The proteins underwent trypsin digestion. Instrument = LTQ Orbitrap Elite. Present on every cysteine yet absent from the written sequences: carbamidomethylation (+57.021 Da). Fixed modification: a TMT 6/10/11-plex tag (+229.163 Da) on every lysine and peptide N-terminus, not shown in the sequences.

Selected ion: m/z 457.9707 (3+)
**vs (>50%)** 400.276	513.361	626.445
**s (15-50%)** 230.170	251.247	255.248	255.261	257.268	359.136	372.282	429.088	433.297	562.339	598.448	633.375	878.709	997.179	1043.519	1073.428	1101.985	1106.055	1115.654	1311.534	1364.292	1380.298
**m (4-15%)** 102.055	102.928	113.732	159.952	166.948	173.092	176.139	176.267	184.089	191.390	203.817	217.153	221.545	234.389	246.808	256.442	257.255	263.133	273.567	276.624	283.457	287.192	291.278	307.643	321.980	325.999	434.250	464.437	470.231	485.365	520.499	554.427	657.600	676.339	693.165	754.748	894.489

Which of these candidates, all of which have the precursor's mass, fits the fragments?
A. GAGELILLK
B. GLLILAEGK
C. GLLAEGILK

The answer is B, GLLILAEGK.

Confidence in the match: 0.99
Fragment matches: b3 = 513.36 | b4 = 626.45 | b2 = 400.28 | y2 = 433.30 | whole tag = 230.17 | a2 = 372.28 | y4 = 633.38 | y3 = 562.34 | a4 = 598.45 | a3 = 485.37 | b1 = 287.19 | y2++ = 217.15 | imm. E = 102.06